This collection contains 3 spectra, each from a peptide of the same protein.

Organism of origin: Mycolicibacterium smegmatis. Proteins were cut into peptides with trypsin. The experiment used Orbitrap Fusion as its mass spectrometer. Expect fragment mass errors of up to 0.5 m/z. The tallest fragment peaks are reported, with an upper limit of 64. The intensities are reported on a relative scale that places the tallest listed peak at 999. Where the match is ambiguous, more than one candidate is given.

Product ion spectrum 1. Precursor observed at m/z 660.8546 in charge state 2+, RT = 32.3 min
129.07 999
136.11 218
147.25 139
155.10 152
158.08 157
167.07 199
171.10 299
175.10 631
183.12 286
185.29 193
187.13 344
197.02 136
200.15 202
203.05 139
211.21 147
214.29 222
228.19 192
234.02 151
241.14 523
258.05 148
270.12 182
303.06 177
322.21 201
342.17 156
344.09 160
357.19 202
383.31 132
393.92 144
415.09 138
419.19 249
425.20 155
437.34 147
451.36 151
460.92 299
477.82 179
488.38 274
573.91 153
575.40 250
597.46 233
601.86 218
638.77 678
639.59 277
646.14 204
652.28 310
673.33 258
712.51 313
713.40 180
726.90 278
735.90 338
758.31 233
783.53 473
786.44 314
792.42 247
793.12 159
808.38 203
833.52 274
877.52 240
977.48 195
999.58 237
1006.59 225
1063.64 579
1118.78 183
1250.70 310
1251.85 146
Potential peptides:
1. TRTEANIVNFR (confidence 99%)
Annotated peaks: {"175.10": "y(1)", "322.21": "y(2)", "833.52": "y(7)", "1063.64": "y(9)", "488.38": "b(4)", "673.33": "b(6)", "786.44": "b(7)", "393.92": "b(7)++", "999.58": "b(9)", "241.14": "b(2)-NH3", "342.17": "b(3)-NH3", "652.28": "p-H2O++"}

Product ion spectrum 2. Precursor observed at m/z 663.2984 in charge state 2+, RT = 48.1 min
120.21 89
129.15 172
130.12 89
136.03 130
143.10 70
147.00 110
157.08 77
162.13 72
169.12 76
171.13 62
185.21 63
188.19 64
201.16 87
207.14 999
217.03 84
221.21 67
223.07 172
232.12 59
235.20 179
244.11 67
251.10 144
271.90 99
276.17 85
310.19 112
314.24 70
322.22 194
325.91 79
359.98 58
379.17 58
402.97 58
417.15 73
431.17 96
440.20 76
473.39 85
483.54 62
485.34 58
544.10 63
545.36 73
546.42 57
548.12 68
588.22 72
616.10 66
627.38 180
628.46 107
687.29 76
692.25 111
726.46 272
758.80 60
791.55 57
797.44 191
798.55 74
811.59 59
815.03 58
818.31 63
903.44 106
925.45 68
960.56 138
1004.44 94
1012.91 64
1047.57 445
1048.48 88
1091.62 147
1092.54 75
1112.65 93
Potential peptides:
1. SFSTTDVDYYK (confidence 99%)
Annotated peaks: {"147.00": "y(1)", "310.19": "y(2)", "473.39": "y(3)", "588.22": "y(4)", "687.29": "y(5)", "903.44": "y(7)", "1004.44": "y(8)", "1091.62": "y(9)", "235.20": "b(2)", "322.22": "b(3)", "129.15": "y(1)-H2O", "217.03": "b(2)-H2O", "207.14": "a(2)", "120.21": "immonium F", "136.03": "immonium Y", "1092.54": "y(9) M+1"}

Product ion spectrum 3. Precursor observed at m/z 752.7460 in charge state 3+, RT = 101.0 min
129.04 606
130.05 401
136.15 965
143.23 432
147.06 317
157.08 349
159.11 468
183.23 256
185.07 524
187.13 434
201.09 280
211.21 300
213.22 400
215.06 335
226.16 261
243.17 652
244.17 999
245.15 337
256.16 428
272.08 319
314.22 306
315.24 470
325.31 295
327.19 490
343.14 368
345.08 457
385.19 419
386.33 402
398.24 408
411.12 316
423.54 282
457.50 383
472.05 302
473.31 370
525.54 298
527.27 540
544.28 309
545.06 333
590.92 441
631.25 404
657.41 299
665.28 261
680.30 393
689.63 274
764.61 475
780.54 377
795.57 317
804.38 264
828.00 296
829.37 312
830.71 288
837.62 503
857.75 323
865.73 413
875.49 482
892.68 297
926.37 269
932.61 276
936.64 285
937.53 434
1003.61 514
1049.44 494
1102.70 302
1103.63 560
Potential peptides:
1. AALEAAALADEKVQAFLAGATPK (confidence 99%)
Annotated peaks: {"147.06": "y(1)", "244.17": "y(2)", "345.08": "y(3)", "473.31": "y(5)", "544.28": "y(6)", "657.41": "y(7)", "804.38": "y(8)", "875.49": "y(9)", "1003.61": "y(10)", "1102.70": "y(11)", "680.30": "y(13)++", "865.73": "y(17)++", "936.64": "y(19)++", "256.16": "b(3)", "385.19": "b(4)", "527.27": "b(6)", "892.68": "b(18)++", "226.16": "y(2)-H2O"}

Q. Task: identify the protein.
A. Leucine--tRNA ligase (leuS, A0R7H5).

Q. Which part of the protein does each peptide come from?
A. TRTEANIVNFR (129-139), SFSTTDVDYYK (154-164), AALEAAALADEKVQAFLAGATPK (917-939).

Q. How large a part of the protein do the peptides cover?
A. Covered residues: 45/953 (5%).